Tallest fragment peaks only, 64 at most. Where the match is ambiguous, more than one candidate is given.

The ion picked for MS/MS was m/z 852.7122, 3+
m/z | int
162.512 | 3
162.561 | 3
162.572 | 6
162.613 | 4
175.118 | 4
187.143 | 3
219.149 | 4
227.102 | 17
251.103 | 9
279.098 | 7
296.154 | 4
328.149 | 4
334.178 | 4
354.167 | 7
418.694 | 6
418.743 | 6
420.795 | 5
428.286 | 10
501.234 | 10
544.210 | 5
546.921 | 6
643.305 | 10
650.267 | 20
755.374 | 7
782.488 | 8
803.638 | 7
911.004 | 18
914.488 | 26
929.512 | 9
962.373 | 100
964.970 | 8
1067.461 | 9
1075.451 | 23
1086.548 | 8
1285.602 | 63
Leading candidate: DYITEVVGC[+57.0215]SM[+15.9949]PLIGDQQDEDR
Est. probability: 0.60
Runners-up: another sequence or form, probability 0.40
Assignments:
y1	175.118
a2	251.103
b2	279.098
y11 2+	643.305
y8	962.373
y9	1075.451
y11	1285.602

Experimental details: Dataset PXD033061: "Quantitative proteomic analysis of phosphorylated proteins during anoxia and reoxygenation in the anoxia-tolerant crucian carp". The biological source of the sample is Carassius carassius. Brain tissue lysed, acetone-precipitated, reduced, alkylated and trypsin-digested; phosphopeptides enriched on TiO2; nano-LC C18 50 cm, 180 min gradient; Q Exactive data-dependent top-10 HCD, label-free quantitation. Recorded for this sample: material: brain; extract: phosphopeptides (TiO2 enrichment). Protease for the digest: trypsin. Recorded on Q Exactive.